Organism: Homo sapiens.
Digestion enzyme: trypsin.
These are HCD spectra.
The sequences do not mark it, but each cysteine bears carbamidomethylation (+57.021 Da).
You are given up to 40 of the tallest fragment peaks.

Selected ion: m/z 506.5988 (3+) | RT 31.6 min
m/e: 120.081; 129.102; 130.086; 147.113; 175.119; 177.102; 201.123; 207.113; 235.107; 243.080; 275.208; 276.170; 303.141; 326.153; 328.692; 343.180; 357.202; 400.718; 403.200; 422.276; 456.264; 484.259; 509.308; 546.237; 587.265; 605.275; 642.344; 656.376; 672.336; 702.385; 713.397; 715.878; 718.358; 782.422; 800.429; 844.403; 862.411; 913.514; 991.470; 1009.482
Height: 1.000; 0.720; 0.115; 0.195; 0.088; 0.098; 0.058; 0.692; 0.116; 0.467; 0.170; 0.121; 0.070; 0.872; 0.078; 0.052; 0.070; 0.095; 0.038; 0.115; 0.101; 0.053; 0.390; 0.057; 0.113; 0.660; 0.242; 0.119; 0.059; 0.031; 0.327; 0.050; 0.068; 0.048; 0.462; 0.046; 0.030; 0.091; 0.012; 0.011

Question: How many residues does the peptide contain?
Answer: It has 11 residues.

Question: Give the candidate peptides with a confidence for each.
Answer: SIKWRELDQ(deam)WR
Certainty: fairly high
Next best: none in contention

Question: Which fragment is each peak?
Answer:
mz,ion
175.12,y1
605.28,y4
303.14,y4 2+
718.36,y5
715.88,y10 2+
201.12,b2
800.43,b6
400.72,b6 2+
913.51,b7
672.34,b10 2+
587.27,y4-H2O
782.42,b6-H2O

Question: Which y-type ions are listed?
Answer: y1, y4, y5 and y10.

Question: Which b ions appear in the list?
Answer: b2, b6, b7 and b10.